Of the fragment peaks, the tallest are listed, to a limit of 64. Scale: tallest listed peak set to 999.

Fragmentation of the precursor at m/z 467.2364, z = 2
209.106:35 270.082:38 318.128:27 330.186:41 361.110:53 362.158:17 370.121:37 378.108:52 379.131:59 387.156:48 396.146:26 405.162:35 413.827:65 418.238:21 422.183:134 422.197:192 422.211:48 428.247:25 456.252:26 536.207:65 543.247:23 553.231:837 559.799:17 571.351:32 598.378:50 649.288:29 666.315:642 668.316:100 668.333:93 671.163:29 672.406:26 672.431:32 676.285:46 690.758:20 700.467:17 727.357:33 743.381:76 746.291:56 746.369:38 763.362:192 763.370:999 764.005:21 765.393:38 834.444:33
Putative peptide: GLPLMSC(cam)R
Match confidence: firm
Elemental formula: C38H68N12O11S2
Calculated monoisotopic mass: 932.4572 Da
Precursor error: +1.1 ppm
Matched intensity: 42%
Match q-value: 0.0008
Precursor neutral mass: 932.458 Da
Explained peaks: 422.183 (y3 +SC(cam)R), 553.231 (y4 +M), 666.315 (y5 +L), 763.362 (y6 +P), 318.128 (y2-NH3), 405.162 (y3-NH3), 649.288 (y5-NH3)

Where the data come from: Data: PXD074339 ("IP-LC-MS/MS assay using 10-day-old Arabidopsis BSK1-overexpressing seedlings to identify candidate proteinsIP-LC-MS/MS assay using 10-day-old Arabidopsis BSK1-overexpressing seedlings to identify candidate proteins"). Sample: Arabidopsis thaliana. Sample details: material: seedlings; time: 10 days; extract: anti-GFP immunoprecipitation. enzyme=trypsin. Fragmentation: CID; instrument: timsTOF Pro.